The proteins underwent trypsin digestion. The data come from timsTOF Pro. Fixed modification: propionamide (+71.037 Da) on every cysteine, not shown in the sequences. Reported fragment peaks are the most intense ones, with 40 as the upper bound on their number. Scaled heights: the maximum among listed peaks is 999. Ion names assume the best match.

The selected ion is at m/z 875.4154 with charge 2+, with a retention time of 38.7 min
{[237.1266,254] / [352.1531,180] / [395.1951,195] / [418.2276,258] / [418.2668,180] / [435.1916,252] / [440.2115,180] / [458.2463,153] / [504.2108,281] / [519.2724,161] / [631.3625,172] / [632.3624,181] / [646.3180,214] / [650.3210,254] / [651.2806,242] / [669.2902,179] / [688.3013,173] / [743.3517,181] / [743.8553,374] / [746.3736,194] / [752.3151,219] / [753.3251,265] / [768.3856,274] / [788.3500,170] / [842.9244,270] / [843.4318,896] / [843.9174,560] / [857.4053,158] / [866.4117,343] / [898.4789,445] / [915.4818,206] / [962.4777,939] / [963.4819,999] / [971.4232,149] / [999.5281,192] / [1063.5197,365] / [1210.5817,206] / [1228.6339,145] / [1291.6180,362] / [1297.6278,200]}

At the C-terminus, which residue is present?
Lysine, written K.

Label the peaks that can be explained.
a2 (237.1266) | b3 (352.1531) | y4 (418.2668) | b4-H2O (435.1916) | b6-H2O (669.2902) | y13^2 (743.3517) | b7 (788.3500) | precursor-H2O^2 (866.4117) | y8-CH4SO (898.4789) | y8 (962.4777) | y8 M+1 (963.4819) | y9-CH4SO (999.5281) | y9 (1063.5197) | y10 (1210.5817) | y11 (1297.6278)

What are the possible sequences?
TYSTSFTPM(+15.99)YHAVTK
Match confidence: near certain, 99%